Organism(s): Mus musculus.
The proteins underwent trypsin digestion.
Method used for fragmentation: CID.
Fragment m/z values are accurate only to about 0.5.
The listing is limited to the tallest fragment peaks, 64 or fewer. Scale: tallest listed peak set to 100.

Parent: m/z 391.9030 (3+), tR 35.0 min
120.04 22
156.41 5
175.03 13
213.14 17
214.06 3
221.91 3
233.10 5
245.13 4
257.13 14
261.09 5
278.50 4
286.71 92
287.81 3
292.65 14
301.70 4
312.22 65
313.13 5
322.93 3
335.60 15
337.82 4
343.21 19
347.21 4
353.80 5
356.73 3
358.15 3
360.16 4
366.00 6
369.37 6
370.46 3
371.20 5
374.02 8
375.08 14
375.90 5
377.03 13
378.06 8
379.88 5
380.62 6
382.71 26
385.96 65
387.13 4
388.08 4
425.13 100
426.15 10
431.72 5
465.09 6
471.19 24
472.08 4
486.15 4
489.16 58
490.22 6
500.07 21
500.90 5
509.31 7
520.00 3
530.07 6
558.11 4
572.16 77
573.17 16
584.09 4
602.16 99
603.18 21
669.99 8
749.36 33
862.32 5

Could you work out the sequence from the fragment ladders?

From precursor m/z 391.9030 and charge 3+, the neutral mass comes to 1172.687 Da.

Here is the y series, read from the C-terminus and starting from water plus a proton (19.018):
y1 175.03: +156.01 = R
y2 312.22: +137.19 = H
y3 425.13: +112.91 = L/I
y4 572.16: +147.03 = F
From the final y ion to the whole peptide (MH+): 601.53 = tentatively W + W, after taking off the terminal +229.16

Beginning at a proton (1.007), read the b ions from the N-terminus:
b(n) 489.16: +488.15 = a gap consistent with C(+57.02) + V, or M + Q, after taking off the terminal +229.16
b(n) 602.16: +113.00 = L/I
b(n) 749.36: +147.20 = F
b(n) 862.32: +112.96 = L/I
Last b ion to whole peptide (MH+, less water): 293.36 = a gap consistent with H + R

Result: [488.15]LFLHR, incomplete where a mass is shown. Leu and Ile weigh the same, so both are written L.

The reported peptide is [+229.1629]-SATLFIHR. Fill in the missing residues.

- [+229.1629]-SAT: calculated 488.280, observed 488.15
Total: 1172.687 Da calculated, 1172.687 Da from the precursor.

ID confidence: 99%
Fragment ions: [(425.13, "y3"), (602.16, "b4"), (286.71, "y4 2+"), (572.16, "y4"), (312.22, "y2"), (385.96, "parent-H2O 3+"), (489.16, "b3"), (749.36, "b5"), (471.19, "b3-H2O"), (120.04, "imm F"), (500.07, "b7 2+"), (603.18, "b4 isotope"), (343.21, "y5 2+"), (213.14, "y3 2+"), (573.17, "y4 isotope"), (292.65, "b4-H2O 2+"), (375.08, "b5 2+"), (175.03, "y1"), (426.15, "y3 isotope"), (490.22, "b3 isotope"), (431.72, "b6 2+"), (862.32, "b6"), (472.08, "b3-H2O isotope"), (301.70, "b4 2+"), (360.16, "a2")]